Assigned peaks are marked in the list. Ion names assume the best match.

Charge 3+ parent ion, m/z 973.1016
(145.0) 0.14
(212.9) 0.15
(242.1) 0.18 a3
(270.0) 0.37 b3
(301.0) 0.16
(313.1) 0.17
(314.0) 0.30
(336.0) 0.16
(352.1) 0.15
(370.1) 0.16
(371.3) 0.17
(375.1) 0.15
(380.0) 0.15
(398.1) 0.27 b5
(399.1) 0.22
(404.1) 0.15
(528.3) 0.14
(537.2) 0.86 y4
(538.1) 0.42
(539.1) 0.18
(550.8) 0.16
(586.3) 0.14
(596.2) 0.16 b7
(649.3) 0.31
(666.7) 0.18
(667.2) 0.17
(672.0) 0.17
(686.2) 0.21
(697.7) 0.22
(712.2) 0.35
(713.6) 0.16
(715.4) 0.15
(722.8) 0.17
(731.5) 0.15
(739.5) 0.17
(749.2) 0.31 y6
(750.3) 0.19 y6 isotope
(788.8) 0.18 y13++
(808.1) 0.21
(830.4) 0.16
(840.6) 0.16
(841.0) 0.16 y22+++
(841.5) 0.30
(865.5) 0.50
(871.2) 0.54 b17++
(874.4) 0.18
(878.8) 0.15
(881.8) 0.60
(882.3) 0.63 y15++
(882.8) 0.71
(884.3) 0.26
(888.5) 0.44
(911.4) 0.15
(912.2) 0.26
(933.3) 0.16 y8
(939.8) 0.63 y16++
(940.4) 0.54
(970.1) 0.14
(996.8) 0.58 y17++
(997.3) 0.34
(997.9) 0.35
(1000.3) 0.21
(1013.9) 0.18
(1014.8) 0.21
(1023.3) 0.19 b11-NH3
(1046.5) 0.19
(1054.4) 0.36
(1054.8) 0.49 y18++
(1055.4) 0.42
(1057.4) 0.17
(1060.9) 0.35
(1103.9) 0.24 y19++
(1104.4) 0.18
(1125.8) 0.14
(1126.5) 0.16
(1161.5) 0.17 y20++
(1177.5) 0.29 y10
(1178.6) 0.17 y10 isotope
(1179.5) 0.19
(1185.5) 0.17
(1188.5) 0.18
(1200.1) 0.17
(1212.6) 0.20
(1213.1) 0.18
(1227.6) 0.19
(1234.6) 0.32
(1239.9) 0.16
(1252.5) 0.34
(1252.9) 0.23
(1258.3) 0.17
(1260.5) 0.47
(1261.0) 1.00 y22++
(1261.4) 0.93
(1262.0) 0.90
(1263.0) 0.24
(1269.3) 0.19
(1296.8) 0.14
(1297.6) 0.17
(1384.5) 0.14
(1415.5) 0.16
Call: GPN[Deamidated]GAPTDVDDDGENERPFALPDYQAR (confidence 95%)
Formula: C123H181N35O48 | Monoisotopic mass: 2916.2798 Da | Cleavages seen: 13 of 26 | Source protein: Hemolysin-type calcium-binding region (Tery_3467, Q10YW6) | Stretches of unproven order: G1-N3, G4-A5, P6-T7, G13-E14, N15-R17, P18-F19, A20-L21, P22-D23, Y24-R27

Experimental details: Sample origin: Trichodesmium erythraeum IMS101. Sample details: strain: IMS101. Digested with trypsin. The spectra were recorded on Orbitrap Fusion. Fragment m/z values are accurate only to about 0.5.